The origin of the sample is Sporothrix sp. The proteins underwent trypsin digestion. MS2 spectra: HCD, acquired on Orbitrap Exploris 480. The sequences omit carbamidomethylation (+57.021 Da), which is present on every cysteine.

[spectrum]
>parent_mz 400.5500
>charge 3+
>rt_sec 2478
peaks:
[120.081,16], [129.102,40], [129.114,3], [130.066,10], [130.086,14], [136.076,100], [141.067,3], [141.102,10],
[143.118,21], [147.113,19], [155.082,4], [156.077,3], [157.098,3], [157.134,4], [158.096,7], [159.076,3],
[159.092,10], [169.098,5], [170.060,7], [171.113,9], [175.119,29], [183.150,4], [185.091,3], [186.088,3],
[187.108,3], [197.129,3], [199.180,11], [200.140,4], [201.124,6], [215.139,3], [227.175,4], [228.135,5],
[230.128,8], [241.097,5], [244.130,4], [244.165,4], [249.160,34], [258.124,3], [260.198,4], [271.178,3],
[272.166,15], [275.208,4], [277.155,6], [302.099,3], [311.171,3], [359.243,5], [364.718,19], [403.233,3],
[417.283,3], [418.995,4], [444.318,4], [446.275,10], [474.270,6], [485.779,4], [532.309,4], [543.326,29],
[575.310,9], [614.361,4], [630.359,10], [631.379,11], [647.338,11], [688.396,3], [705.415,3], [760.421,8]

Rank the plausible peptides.
YLYLDDAAKK
Confidence: confident

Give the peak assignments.
129.102 -> y(1)-H2O | 130.086 -> y(1)-NH3 | 136.076 -> immonium Y | 147.113 -> y(1) | 249.160 -> a(2) | 271.178 -> int. AAK | 275.208 -> y(2) | 277.155 -> b(2) | 302.099 -> int. DDA | 417.283 -> y(4) | 532.309 -> y(5) | 647.338 -> y(6) | 760.421 -> y(7)

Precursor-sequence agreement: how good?
Theoretical m/z = 400.5484, thus error = +4.0 ppm.

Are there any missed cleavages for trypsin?
1 (after K9).

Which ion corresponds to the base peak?
m/z 136.076: immonium Y, the immonium ion of tyrosine.